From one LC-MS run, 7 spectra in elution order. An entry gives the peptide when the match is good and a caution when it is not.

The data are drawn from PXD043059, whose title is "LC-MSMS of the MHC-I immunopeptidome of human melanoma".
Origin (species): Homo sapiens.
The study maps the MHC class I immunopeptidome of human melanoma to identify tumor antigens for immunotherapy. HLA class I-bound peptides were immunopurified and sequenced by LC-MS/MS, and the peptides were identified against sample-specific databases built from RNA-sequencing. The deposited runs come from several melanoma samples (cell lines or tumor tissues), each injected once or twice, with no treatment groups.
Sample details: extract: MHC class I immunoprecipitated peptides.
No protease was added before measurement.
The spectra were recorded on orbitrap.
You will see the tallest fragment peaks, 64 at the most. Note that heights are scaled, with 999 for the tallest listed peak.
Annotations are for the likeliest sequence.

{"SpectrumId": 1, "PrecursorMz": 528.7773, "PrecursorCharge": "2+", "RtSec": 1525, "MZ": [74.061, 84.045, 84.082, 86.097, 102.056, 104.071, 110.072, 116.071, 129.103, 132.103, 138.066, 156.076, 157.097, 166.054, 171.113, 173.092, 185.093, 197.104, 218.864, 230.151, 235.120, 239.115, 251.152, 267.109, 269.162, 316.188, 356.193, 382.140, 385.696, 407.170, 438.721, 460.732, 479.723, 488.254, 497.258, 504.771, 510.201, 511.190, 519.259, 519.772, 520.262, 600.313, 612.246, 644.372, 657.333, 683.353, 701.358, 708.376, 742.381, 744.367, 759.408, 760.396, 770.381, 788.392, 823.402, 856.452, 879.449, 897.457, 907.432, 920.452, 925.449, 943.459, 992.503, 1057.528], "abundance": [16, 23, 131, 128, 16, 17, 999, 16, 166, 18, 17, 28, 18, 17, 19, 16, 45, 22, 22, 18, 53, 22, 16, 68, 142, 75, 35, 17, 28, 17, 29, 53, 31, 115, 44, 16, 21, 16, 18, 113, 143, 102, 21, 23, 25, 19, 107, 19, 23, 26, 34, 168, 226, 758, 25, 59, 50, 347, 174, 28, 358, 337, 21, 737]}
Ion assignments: none
Likeliest peptide: no peptide assigned

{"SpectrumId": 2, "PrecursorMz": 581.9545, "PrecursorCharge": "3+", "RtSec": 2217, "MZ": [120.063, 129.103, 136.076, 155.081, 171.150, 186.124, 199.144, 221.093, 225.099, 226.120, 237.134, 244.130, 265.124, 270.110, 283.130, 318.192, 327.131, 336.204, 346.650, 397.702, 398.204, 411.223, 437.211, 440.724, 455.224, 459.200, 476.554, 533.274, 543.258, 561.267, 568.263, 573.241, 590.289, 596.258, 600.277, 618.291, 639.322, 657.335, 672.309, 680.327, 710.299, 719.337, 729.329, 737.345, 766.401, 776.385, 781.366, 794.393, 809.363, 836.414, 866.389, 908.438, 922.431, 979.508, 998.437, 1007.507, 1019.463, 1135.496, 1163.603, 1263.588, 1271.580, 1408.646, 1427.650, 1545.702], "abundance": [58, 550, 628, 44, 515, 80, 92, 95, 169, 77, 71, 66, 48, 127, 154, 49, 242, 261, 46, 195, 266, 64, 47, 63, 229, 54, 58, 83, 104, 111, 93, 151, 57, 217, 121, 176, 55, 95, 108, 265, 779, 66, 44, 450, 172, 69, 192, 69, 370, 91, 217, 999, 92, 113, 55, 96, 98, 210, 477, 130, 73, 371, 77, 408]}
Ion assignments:
y1: 120.063
y2: 283.130
y3: 411.223
y6: 680.327
y7: 737.345
y8: 836.414
y13: 1408.646
y14: 1545.702
b2: 199.144
b3: 336.204
b6: 657.335
b7: 794.393
b7++: 397.702
b8: 908.438
b9: 1007.507
y7-H2O: 719.337
b3-H2O: 318.192
b6-H2O: 639.322
b7-H2O: 776.385
a2: 171.150
a7: 766.401
a9: 979.508
internal GP: 155.081
internal HS: 225.099
internal VH: 237.134
internal DK: 244.130
internal PGD: 270.110
internal GPGD: 327.131
internal PGDK: 398.204
internal HSFS: 459.200
internal PGDKY: 561.267
Y immonium: 136.076
Likeliest peptide: VVHSFSHNVGPGDKYT
Chance of being right: 0.99
Modifications: none
Species: Homo sapiens

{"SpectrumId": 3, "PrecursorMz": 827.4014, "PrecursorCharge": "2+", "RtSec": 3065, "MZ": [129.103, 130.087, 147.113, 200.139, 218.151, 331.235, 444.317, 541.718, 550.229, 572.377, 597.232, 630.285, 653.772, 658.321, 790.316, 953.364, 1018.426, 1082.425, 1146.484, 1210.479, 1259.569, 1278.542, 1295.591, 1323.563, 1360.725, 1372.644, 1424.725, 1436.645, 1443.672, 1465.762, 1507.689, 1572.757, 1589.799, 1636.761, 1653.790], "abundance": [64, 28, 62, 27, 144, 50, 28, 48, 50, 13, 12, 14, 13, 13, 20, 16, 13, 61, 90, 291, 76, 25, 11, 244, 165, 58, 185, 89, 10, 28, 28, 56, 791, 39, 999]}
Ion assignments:
y1: 147.113
y2: 218.151
y3: 331.235
y4: 444.317
y5: 572.377
y11: 1424.725
b6: 790.316
b8: 1082.425
b8++: 541.718
b9: 1210.479
b10: 1323.563
b11: 1436.645
b12: 1507.689
y1-H2O: 129.103
y1-NH3: 130.087
y2-H2O: 200.139
y11-CH4SO: 1360.725
b8-CH4SO: 1018.426
b9-CH4SO: 1146.484
b9-NH3++: 597.232
b10-CH4SO: 1259.569
b10-NH3++: 653.772
b11-CH4SO: 1372.644
precursor: 1653.790
Likeliest peptide: NDM(+15.99)RQEYEQLIAK
Chance of being right: 0.99
Modifications: oxidation on M3
Species: Homo sapiens

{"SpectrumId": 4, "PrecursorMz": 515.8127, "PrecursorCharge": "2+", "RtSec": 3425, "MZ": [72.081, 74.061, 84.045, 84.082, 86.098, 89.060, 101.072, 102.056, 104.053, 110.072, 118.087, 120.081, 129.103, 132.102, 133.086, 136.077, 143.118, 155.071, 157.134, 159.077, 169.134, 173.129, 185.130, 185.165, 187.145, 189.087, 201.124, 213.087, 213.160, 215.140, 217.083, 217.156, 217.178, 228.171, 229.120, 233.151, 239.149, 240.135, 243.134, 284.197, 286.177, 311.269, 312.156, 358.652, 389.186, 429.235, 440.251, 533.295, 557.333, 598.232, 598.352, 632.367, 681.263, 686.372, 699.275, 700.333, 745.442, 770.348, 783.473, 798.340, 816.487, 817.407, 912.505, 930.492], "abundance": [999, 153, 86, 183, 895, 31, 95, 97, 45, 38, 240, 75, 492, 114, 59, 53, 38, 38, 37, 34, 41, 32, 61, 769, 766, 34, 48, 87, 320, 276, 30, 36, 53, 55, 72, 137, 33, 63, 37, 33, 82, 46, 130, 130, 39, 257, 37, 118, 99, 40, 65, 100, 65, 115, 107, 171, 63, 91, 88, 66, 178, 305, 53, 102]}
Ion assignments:
y1: 118.087
y5: 533.295
y6: 632.367
y7: 745.442
y8: 816.487
b2: 215.140
b3: 286.177
y2-H2O: 201.124
a1: 74.061
a2: 187.145
internal LA-CO: 157.134
internal LA: 185.130
internal IV-CO: 185.165
internal IV: 213.160
internal VK: 228.171
internal AIV: 284.197
V immonium: 72.081
E-H2O immonium: 84.045
K-NH3 immonium: 84.082
L/I immonium: 86.098
E immonium: 102.056
Likeliest peptide: TLAIVKGETV
Chance of being right: 0.90
Modifications: none
Species: Homo sapiens

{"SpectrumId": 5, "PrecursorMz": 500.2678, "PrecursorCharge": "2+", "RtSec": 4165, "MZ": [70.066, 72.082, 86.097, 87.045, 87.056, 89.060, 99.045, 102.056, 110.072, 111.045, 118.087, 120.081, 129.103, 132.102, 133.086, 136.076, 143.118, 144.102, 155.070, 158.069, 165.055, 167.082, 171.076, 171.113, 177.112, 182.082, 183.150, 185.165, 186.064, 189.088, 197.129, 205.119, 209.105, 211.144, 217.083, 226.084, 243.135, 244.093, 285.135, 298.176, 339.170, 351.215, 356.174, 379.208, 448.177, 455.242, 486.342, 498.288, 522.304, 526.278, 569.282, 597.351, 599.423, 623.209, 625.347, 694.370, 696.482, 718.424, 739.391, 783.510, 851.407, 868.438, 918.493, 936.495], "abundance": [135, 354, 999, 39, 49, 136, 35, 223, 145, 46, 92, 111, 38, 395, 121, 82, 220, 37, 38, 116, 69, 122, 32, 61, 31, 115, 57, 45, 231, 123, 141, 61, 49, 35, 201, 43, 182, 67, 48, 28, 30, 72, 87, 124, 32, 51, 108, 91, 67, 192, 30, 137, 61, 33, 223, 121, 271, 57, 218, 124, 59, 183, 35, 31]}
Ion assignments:
y1: 132.102
b2: 171.113
b4: 379.208
b5: 526.278
b6: 625.347
b7: 739.391
b8: 868.438
y2-H2O: 243.135
b8-NH3: 851.407
a2: 143.118
a4: 351.215
a6: 597.351
internal AH: 209.105
internal NE-H2O: 226.084
internal NE: 244.093
internal HF: 285.135
internal AHF: 356.174
internal AHFV: 455.242
V immonium: 72.082
L/I immonium: 86.097
N immonium: 87.056
E immonium: 102.056
H immonium: 110.072
F immonium: 120.081
Likeliest peptide: GLAHFVNEI
Chance of being right: 0.95
Modifications: none
Species: Homo sapiens

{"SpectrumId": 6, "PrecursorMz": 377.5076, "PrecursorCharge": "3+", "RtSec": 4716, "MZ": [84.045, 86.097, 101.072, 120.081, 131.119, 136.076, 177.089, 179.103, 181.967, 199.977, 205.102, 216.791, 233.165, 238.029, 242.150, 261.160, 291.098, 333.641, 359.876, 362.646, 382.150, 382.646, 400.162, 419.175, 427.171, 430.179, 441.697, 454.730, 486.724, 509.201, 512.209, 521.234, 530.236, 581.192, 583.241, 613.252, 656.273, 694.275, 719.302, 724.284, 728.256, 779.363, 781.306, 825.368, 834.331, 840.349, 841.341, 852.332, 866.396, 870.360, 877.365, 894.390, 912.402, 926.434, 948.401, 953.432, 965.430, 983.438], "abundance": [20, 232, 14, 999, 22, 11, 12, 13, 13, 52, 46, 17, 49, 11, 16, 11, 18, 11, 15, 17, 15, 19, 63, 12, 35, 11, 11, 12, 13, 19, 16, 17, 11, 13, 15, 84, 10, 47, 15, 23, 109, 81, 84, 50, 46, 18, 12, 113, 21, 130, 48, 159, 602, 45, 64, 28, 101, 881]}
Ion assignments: none
Likeliest peptide: no peptide assigned

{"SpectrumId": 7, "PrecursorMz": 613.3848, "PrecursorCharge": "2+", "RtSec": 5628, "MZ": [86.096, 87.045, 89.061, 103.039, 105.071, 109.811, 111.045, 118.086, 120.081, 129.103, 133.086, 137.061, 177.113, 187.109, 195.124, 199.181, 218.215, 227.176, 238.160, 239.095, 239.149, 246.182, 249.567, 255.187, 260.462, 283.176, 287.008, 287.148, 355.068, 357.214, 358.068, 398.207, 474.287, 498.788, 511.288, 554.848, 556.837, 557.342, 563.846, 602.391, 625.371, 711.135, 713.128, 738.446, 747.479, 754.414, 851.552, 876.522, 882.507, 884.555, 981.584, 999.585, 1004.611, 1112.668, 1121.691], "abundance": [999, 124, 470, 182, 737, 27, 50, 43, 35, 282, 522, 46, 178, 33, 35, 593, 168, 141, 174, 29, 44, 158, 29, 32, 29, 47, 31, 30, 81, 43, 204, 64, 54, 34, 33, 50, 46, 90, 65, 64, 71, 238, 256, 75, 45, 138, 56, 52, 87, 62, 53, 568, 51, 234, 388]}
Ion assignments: none
Likeliest peptide: none found